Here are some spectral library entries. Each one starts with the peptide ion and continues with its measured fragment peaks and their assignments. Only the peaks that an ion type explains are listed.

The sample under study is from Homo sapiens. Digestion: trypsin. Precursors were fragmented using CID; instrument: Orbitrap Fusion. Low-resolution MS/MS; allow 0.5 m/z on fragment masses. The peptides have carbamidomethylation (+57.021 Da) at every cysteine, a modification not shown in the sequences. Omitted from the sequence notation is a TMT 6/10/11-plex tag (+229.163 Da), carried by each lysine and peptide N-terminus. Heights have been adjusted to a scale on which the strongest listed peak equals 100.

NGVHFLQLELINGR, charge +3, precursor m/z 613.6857
319.41 | 28 "b4++" / 346.30 | 7 "y3+" / 392.90 | 38 "b5++" / 449.45 | 22 "b6++" / 459.27 | 16 "y4+" / 500.26 | 13 "b3+" /
513.37 | 100 "b7++" / 569.99 | 38 "b8++" / 572.19 | 19 "y5+" / 634.37 | 15 "b9++" / 637.29 | 10 "b4+" / 691.12 | 22 "b10++" /
701.36 | 22 "y6+" / 702.32 | 8 "y6+ isotope" / 747.72 | 7 "b11++" / 814.50 | 23 "y7+" / 942.62 | 14 "y8+" / 943.81 | 7 "y8+ isotope"
Probability: 0.99